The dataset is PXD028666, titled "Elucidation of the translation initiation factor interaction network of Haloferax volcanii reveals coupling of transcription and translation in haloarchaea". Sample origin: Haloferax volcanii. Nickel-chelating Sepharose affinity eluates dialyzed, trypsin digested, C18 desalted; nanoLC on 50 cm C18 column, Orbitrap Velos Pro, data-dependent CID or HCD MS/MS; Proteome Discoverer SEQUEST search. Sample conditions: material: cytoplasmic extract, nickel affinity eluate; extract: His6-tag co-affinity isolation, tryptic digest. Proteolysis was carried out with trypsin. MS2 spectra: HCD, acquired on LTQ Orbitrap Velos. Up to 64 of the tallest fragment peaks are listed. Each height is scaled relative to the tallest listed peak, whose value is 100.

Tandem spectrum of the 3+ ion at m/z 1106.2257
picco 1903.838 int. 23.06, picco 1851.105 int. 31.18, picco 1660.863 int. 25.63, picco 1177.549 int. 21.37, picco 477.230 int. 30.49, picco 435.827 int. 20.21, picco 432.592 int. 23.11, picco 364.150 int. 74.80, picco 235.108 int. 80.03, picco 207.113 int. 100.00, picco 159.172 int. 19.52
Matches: {"SFELVEVNPILDEHNETATLATELAASAFGK": "60%"}
Measured neutral mass: 3315.655 Da
Peaks accounted for:
207.113,a2
235.108,b2
364.150,b3
477.230,b4